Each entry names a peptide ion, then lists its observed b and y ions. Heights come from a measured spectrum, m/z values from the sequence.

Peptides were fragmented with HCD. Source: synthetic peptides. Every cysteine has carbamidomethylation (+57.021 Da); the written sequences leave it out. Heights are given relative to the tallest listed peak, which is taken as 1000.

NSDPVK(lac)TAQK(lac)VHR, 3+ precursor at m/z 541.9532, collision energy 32
654.38, 1000 "y10++"
175.12, 450 "y1"
911.51, 378 "y7"
312.18, 351 "y2"
202.08, 350 "b2"
711.89, 278 "y11++"
556.31, 257 "y8++"
411.25, 206 "y3"
1111.62, 205 "y8"
739.42, 162 "y5"
456.26, 154 "y7++"
810.46, 153 "y6"
755.40, 127 "y12++"
405.73, 104 "y6++"
507.25, 96 "b9++"
611.36, 94 "y4"
317.11, 91 "b3"
605.85, 81 "y9++"
513.23, 49 "b5"
1210.69, 42 "y9"
370.21, 36 "y5++"
607.31, 33 "b10++"
357.18, 31 "b6++"
414.16, 27 "b4"
814.39, 14 "b7"
1213.61, 13 "b10"
206.13, 12 "y3++"
306.18, 12 "y4++"

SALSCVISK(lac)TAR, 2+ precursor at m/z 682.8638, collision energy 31
747.44, 1000 "y6"
634.35, 758 "y5"
846.50, 737 "y7"
272.16, 718 "b3"
159.08, 481 "b2"
175.12, 255 "y1"
246.16, 176 "y2"
359.19, 142 "b4"
347.20, 134 "y3"
547.32, 112 "y4"
731.38, 25 "b7"
519.22, 3 "b5"

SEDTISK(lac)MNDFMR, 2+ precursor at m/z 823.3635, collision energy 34
1100.49, 1000 "y8"
217.08, 341 "b2"
813.34, 294 "y6"
1013.45, 216 "y7"
1213.57, 206 "y9"
433.16, 193 "b4"
453.23, 174 "y3"
682.30, 132 "y5"
332.11, 125 "b3"
175.12, 116 "y1"
1429.65, 89 "y11"
1314.62, 73 "y10"
568.25, 52 "y4"
306.16, 34 "y2"
546.24, 12 "b5"
597.25, 6 "b10++"
507.23, 5 "y7++"
633.27, 5 "b6"
417.20, 4 "b7++"

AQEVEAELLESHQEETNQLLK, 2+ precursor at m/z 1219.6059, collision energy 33
329.15, 1000 "b3"
200.10, 807 "b2"
1326.66, 268 "y11"
615.38, 255 "y5"
1239.63, 253 "y10"
428.21, 241 "b4"
1455.71, 220 "y12"
870.42, 190 "b8"
147.11, 147 "y1"

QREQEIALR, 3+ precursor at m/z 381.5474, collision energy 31
359.24, 1000 "y3"
175.12, 879 "y1"
472.32, 332 "y4"
671.31, 240 "b5"
288.20, 215 "y2"
542.27, 153 "b4"
601.37, 105 "y5"
414.21, 102 "b3"
271.64, 71 "b4++"
336.16, 64 "b5++"
285.17, 63 "b2"
507.79, 55 "y8++"
236.67, 30 "y4++"
858.47, 20 "y7"
180.12, 13 "y3++"
301.19, 12 "y5++"
855.43, 9 "b7"
729.43, 8 "y6"
784.39, 7 "b6"
144.61, 5 "y2++"